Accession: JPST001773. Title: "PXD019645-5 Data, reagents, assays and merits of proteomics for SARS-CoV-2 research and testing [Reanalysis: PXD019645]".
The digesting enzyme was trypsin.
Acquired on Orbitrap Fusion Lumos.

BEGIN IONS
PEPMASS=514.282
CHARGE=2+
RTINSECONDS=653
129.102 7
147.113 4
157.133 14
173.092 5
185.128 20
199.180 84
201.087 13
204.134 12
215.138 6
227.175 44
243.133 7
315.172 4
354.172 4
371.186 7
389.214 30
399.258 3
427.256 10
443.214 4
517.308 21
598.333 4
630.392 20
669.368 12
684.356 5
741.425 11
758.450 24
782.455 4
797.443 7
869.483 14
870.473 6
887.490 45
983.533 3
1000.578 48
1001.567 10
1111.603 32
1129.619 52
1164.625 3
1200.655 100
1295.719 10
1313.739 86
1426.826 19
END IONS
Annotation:
| m/z | ion |
|---|---|
| 598.333 | y4 |
| 669.368 | y5 |
| 782.455 | y6 |
| 869.483 | y7 |
Candidate: TGSLALFYR (confidence 90%)
Formula: C48H74N12O13
Calculated monoisotopic mass: 1026.5498 Da
Bonds covered: 4 of 8
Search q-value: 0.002
Measured neutral mass: 1026.549 Da
Looks chimeric with: ILLAELEQLKGQGK/3 at m/z 513.98, with y1 147.113, y2 204.134, b2 227.175, y4 389.214, y5 517.308, y6 630.392, y7 758.450, y8 887.490, y9 1000.578, y10 1129.619, y11 1200.655, y12 1313.739, y13 1426.826